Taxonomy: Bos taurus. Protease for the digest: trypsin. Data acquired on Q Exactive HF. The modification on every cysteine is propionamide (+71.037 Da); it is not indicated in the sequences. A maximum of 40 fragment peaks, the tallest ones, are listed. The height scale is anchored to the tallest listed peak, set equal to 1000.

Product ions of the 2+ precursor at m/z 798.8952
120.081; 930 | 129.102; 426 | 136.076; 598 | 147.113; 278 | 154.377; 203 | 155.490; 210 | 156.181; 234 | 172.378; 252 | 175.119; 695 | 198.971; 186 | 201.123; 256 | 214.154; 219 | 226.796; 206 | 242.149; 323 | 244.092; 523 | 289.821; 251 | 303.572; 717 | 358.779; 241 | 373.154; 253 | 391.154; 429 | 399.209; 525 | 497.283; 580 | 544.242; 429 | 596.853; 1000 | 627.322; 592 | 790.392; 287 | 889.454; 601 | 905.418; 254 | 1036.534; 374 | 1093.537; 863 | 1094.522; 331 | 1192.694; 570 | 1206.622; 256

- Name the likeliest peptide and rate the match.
  1. QDFLGFYVLDSHR [0.99]

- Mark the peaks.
  175.119 y1, 399.209 y3, 627.322 y5, 889.454 y7, 1036.534 y8, 1093.537 y9, 1206.622 y10, 244.092 b2, 391.154 b3, 373.154 b3-H2O, 544.242 b5-NH3, 790.392 prec-NH3 2+, 120.081 imm(F), 136.076 imm(Y)

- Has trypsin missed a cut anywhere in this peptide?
  Zero missed sites.

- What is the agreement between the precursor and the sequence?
  Theory gives m/z 798.8939; the error is then +1.6 ppm.